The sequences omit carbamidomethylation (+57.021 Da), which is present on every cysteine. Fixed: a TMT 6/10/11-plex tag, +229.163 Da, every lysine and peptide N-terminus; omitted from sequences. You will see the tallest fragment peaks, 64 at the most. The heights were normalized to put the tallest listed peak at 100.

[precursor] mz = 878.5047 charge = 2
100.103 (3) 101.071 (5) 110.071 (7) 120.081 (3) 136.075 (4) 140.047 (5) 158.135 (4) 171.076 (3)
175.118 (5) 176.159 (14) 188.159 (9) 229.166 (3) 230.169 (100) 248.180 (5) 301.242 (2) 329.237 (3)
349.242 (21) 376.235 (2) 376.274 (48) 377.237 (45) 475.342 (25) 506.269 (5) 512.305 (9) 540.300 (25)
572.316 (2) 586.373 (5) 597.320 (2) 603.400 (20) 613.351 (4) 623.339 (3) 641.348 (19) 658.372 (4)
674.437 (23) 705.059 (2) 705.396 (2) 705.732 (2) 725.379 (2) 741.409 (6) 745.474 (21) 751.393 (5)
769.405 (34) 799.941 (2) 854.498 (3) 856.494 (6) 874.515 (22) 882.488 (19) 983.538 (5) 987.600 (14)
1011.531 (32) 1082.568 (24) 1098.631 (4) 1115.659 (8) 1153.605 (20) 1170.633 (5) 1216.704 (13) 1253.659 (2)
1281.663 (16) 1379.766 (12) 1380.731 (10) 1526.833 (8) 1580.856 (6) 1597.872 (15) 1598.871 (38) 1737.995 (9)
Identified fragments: 101.071: immonium Q; 120.081: immonium F; 136.075: immonium Y; 230.169: whole tag; 349.242: a1; 376.274: y1; 377.237: b1; 475.342: y2; 512.305: a2; 540.300: b2; 586.373: y3-NH3; 603.400: y3; 613.351: a3; 623.339: b3-H2O; 641.348: b3; 674.437: y4; 741.409: a4; 745.474: y5; 751.393: b4-H2O; 769.405: b4; 854.498: a5; 874.515: y6; 882.488: b5; 983.538: a6; 987.600: y7; 1011.531: b6; 1082.568: b7; 1098.631: y8-NH3; 1115.659: y8; 1153.605: b8; 1216.704: y9; 1253.659: a9; 1281.663: b9; 1379.766: y10; 1380.731: b10
Proposed peptides:
- FYTQLEAAQVK	99%
Modified residues: only the fixed ones | Theoretical neutral mass: 1754.9973 Da | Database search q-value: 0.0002 | Order not fixed by the main ion series: none

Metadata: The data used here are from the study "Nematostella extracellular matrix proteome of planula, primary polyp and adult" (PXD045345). The sample was prepared from Nematostella vectensis. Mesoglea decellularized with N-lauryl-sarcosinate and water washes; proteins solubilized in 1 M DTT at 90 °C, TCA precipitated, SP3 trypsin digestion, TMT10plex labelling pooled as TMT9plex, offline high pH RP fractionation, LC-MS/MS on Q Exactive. The sample: material: decellularized mesoglea (extracellular matrix). Proteins were cut into peptides with trypsin. MS instrument: Q Exactive.